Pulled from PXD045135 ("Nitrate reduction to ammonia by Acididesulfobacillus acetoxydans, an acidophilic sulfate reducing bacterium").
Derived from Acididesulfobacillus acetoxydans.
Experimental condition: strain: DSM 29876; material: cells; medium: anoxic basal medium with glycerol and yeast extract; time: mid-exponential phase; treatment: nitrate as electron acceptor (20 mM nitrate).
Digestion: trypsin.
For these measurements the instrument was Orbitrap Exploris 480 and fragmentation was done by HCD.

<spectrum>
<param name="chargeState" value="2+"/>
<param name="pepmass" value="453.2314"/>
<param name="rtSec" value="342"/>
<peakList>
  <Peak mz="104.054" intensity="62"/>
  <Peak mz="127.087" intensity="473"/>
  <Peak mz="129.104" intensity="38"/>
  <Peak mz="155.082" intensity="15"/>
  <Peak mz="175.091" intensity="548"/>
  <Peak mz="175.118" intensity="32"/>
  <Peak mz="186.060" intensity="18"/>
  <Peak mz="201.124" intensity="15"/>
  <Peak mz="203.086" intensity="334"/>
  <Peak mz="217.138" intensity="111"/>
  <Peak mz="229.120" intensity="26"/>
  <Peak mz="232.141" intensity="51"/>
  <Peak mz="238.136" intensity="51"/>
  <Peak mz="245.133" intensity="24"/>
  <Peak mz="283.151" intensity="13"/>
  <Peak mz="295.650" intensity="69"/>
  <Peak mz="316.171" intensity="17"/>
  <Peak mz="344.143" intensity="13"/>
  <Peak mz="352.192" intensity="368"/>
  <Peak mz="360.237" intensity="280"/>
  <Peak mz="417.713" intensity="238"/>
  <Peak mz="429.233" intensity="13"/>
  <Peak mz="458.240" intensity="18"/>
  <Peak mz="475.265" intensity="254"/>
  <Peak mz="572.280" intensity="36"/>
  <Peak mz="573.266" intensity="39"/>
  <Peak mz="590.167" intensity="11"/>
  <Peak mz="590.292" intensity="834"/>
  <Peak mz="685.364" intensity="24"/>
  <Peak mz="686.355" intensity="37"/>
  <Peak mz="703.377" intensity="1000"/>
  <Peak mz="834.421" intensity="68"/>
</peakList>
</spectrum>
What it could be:
1. AMIDDKGR [confident]
Modifications: none; Calculated monoisotopic mass: 904.4437 Da; Matched intensity: 88%; Precursor neutral mass: 904.448 Da; Stretches of unproven order: none
Assignments: y6 (703.377), y5 (590.292), a2 (175.091), y6++ (352.192), b2 (203.086), y3 (360.237), y4 (475.265), y7++ (417.713), int. MI-CO (217.138), y5++ (295.650), y7 (834.421), imm(M) (104.054), y2 (232.141), y4++ (238.136), y5-NH3 (573.266), y6-NH3 (686.355), y5-H2O (572.280), y1 (175.118), int. ID (229.120), int. MI (245.133), y6-H2O (685.364), y4-NH3 (458.240), b3 (316.171), int. ID-CO (201.124)